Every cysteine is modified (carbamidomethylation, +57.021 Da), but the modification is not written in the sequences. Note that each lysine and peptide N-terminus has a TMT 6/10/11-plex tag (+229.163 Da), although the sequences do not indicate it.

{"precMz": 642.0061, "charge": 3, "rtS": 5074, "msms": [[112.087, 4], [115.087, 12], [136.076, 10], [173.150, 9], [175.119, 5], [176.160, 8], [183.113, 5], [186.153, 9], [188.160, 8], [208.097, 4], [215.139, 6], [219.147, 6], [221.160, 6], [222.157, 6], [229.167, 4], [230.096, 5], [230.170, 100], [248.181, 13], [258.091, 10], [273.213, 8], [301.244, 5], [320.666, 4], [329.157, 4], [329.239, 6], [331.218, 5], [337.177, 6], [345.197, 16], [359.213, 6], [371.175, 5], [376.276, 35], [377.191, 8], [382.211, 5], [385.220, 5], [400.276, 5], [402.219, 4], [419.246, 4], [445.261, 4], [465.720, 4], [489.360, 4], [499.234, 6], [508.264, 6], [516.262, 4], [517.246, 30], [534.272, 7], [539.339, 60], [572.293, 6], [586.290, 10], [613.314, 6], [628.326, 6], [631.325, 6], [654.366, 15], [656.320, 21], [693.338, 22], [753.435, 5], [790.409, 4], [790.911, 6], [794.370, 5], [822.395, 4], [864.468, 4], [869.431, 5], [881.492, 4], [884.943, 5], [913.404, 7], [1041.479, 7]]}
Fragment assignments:
y1	376.276
y2	539.339
y3	654.366
y4	753.435
y5	881.492
y10+++	508.264
y11++	790.409
b1	345.197
b2	402.219
b3	517.246
b4++	337.177
b6++	465.720
b8++	586.290
b10++	693.338
y5-NH3	864.468
b3-H2O	499.234
b4-NH3	656.320
b5-NH3++	377.191
b6-NH3	913.404
int. PC-CO	230.096
int. PC	258.091
int. GDR	329.157
int. PCI	371.175
imm. R-NH3	112.087
imm. Y	136.076
cleaved tag	230.170
y11++ isotope	790.911
Sequence: DGDRPCIQVDYK [0.99]
Modifications: only the fixed ones | Elemental formula: C77[13C]8H136N20[15N]2O26S | Monoisotopic mass: 1922.9926 Da | Cleavages seen: 10 of 11 | Precursor neutral mass: 1922.996 Da | Order not shown by the fragments: P5-C6

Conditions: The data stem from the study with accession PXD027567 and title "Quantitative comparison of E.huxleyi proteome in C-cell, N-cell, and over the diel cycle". The sample derives from Emiliania huxleyi. Digested with trypsin. The peptide ions were fragmented by HCD; the mass spectrometer was Q Exactive HF.